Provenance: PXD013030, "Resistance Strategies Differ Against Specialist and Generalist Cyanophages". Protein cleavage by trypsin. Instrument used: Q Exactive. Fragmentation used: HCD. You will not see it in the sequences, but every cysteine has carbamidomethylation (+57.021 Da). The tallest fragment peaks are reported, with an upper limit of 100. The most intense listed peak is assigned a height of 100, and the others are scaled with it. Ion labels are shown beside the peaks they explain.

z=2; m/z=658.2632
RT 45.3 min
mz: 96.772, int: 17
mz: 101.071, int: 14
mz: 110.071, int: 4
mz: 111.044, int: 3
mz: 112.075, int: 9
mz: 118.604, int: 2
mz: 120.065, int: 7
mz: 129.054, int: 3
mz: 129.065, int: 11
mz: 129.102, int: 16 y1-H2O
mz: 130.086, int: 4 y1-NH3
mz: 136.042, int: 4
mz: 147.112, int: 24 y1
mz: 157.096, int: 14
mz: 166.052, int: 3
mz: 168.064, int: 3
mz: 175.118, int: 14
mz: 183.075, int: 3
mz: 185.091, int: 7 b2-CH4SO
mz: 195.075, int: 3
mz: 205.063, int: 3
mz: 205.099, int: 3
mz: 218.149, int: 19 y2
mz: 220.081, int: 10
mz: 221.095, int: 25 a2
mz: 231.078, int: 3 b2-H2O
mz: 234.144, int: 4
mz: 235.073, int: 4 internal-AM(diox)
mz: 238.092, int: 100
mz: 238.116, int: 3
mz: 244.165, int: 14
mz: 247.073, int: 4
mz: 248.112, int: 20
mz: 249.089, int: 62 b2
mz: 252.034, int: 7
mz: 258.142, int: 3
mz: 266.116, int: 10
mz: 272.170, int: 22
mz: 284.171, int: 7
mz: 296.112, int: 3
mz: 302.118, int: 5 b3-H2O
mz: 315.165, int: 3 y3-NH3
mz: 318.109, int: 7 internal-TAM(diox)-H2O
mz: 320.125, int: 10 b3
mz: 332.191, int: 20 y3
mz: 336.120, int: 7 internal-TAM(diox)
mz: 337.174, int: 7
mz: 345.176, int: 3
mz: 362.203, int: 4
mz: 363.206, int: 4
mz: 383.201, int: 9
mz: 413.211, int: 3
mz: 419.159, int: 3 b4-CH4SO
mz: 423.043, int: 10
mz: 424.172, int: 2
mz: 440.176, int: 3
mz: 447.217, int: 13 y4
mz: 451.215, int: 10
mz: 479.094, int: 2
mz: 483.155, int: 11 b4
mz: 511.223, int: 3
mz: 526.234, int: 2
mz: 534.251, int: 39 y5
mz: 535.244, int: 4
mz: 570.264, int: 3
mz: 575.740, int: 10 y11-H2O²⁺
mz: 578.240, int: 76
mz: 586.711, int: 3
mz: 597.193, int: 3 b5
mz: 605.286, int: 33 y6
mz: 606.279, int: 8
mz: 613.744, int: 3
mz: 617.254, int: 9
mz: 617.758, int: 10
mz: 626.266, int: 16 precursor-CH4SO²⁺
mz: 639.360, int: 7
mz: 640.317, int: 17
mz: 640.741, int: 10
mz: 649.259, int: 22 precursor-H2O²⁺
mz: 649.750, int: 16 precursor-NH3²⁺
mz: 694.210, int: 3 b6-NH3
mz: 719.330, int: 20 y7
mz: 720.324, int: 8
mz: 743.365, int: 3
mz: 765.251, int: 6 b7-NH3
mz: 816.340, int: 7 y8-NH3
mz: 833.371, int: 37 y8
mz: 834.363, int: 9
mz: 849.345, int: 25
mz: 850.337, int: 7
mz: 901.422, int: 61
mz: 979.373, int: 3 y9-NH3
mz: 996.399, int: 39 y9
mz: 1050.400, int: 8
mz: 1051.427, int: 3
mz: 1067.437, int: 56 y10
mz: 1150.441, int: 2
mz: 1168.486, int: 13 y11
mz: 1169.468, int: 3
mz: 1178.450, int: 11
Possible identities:
#1 M(ox)TAM(diox)NNASDNAK	fairly confident, 90%
Modifications: oxidation on M1 and dioxidation on M4
Cleavages seen: 11 of 11
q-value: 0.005
Precursor neutral mass: 1314.512 Da